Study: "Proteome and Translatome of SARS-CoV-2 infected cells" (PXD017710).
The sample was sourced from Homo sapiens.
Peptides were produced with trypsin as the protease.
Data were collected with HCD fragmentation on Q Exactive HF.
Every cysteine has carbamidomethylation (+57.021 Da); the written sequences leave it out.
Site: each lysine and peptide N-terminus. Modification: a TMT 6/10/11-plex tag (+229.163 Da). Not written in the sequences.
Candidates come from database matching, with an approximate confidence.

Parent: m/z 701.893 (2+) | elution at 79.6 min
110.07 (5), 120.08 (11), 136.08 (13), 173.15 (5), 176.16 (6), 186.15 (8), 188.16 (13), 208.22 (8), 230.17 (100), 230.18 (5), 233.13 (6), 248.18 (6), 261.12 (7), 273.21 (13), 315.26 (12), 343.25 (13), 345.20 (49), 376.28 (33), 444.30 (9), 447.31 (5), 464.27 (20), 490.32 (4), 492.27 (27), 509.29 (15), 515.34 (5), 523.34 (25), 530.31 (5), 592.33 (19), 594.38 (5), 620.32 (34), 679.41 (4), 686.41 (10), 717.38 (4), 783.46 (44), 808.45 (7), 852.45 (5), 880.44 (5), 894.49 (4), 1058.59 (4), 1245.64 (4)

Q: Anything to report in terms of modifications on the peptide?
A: The answer is no.

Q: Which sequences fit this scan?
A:
1) DFQPYFK, probability 99%

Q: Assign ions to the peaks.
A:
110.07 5 unassigned
120.08 11 immonium F
136.08 13 immonium Y
173.15 5 unassigned
176.16 6 unassigned
186.15 8 unassigned
188.16 13 unassigned
208.22 8 unassigned
230.17 100 cleaved tag
230.18 5 unassigned
233.13 6 int. PY-CO
248.18 6 unassigned
261.12 7 int. PY
273.21 13 unassigned
315.26 12 unassigned
343.25 13 unassigned
345.20 49 b1
376.28 33 y1
444.30 9 unassigned
447.31 5 unassigned
464.27 20 a2
490.32 4 unassigned
492.27 27 b2
509.29 15 unassigned
515.34 5 unassigned
523.34 25 y2
530.31 5 unassigned
592.33 19 a3
594.38 5 unassigned
620.32 34 b3
679.41 4 unassigned
686.41 10 y3
717.38 4 b4
783.46 44 y4
808.45 7 unassigned
852.45 5 a5
880.44 5 b5
894.49 4 y5-NH3
1058.59 4 y6
1245.64 4 unassigned

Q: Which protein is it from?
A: Peroxiredoxin-like 2A (PRXL2A, Q9BRX8), residues 123 to 129.